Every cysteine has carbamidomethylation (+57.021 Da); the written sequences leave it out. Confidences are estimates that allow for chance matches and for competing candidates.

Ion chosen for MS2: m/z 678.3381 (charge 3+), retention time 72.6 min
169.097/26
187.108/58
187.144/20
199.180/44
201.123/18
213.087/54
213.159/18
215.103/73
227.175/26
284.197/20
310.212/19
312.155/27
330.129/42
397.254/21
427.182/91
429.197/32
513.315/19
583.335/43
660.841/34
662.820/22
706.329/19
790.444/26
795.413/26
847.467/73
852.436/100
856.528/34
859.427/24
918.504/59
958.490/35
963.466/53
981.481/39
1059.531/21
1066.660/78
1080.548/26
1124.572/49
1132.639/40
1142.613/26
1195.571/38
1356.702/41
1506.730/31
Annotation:
y3 +HLK	397.25
y4 +W	583.34
y6 +PD	795.41
y7 +G	852.44
b2 +VD	215.10
y8-NH3	963.47
a2	187.11
internal PDV	312.16
internal DVD	330.13
internal PDVD	427.18
Call: VDIDAPDVDIQGPDWHLK
Conf.: 0.90
Modified residues: none
Matched intensity: 35%
Backbone bonds with an ion: 5 of 17
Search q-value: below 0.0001
Measured neutral mass: 2031.992 Da

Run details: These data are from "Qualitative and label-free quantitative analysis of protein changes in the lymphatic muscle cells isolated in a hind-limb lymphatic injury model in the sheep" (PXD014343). Source species: Ovis aries. Recorded for this sample: material: primary lymphatic muscle cells (cultured); medium: DMEM high glucose with 10% fetal bovine serum; pooling: cells pooled from three sheep by leg of origin. Digestion enzyme: trypsin. For these measurements the instrument was Q Exactive.